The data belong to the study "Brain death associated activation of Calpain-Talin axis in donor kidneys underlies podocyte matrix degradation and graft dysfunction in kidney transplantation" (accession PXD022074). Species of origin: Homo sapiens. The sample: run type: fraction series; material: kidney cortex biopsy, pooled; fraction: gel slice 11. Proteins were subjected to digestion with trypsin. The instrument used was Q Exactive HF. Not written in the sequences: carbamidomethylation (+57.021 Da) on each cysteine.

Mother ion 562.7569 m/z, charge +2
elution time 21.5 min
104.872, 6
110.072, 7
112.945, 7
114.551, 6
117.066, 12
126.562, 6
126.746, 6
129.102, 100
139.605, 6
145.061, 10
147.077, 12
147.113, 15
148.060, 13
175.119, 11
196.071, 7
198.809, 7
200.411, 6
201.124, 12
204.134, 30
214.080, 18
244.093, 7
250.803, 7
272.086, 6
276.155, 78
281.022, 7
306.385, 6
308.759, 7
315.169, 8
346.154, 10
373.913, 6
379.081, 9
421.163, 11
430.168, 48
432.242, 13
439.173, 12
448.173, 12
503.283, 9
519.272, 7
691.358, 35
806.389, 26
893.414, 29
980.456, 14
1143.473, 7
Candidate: GSSSDSTAGVKE
Match confidence: 99%
Theoretical neutral mass: 1123.4993 Da
Precursor mass error: -0.1 ppm
Intensity explained: 38%
Bonds covered: 8 of 11
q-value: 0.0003
Source protein: Actin-histidine N-methyltransferase (SETD3, Q86TU7)
Position in protein: 583-594
Taxon: Homo sapiens
Stretches of unproven order: G1-S2, S6-T7, G9-V10
Fragment assignments:
104.872, 6 (?)
110.072, 7 (?)
112.945, 7 (?)
114.551, 6 (?)
117.066, 12 (a2)
126.562, 6 (?)
126.746, 6 (?)
129.102, 100 (?)
139.605, 6 (?)
145.061, 10 (b2)
147.077, 12 (?)
147.113, 15 (?)
148.060, 13 (y1)
175.119, 11 (?)
196.071, 7 (?)
198.809, 7 (?)
200.411, 6 (?)
201.124, 12 (?)
204.134, 30 (?)
214.080, 18 (b3-H2O)
244.093, 7 (?)
250.803, 7 (?)
272.086, 6 (?)
276.155, 78 (y2)
281.022, 7 (?)
306.385, 6 (?)
308.759, 7 (?)
315.169, 8 (?)
346.154, 10 (?)
373.913, 6 (?)
379.081, 9 (?)
421.163, 11 (?)
430.168, 48 (?)
432.242, 13 (y4)
439.173, 12 (?)
448.173, 12 (?)
503.283, 9 (y5)
519.272, 7 (?)
691.358, 35 (y7)
806.389, 26 (y8)
893.414, 29 (y9)
980.456, 14 (y10)
1143.473, 7 (?)